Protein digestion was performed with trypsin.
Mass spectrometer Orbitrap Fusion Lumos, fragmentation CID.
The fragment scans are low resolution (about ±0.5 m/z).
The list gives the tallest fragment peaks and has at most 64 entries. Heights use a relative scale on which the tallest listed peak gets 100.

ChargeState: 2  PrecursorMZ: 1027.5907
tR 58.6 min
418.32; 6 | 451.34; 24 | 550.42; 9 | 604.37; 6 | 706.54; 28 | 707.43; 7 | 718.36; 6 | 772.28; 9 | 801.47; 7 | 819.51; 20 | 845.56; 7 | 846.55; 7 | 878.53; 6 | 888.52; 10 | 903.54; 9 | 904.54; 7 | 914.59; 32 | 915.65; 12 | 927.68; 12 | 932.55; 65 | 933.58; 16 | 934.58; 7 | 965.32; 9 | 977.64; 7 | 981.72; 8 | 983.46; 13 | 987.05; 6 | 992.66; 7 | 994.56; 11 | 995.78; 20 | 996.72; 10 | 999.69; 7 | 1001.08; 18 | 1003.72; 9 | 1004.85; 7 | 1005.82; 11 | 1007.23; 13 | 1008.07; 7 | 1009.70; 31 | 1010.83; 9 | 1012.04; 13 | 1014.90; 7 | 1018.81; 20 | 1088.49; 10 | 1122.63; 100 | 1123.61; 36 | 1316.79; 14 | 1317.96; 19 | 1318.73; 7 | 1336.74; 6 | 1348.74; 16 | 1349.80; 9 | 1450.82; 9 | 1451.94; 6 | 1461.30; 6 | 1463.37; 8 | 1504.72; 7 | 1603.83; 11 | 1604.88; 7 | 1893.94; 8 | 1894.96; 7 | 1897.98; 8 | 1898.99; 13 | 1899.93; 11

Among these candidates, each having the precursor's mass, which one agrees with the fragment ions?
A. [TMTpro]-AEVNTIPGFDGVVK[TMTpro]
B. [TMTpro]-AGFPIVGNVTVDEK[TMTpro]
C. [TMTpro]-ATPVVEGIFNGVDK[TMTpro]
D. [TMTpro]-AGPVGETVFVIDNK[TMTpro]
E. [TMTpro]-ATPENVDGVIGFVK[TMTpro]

A, i.e. [TMTpro]-AEVNTIPGFDGVVK[TMTpro]. The b and y ion matches total 13 for A, 3 for B, 4 for C, 2 for D and 5 for E.

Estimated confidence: 0.99
Interpreted peaks: 451.34 (y1), 550.42 (y2), 604.37 (b3), 706.54 (y4), 707.43 (y4 iso1), 718.36 (b4), 801.47 (b5-H2O), 819.51 (b5), 914.59 (b6-H2O), 915.65 (b6-H2O iso1), 932.55 (b6), 933.58 (b6 iso1), 1018.81 (precursor-H2O²⁺), 1122.63 (y8), 1123.61 (y8 iso1), 1336.74 (y10), 1348.74 (b10), 1349.80 (b10 iso1), 1450.82 (y11), 1451.94 (y11 iso1), 1504.72 (b12), 1603.83 (b13), 1604.88 (b13 iso1)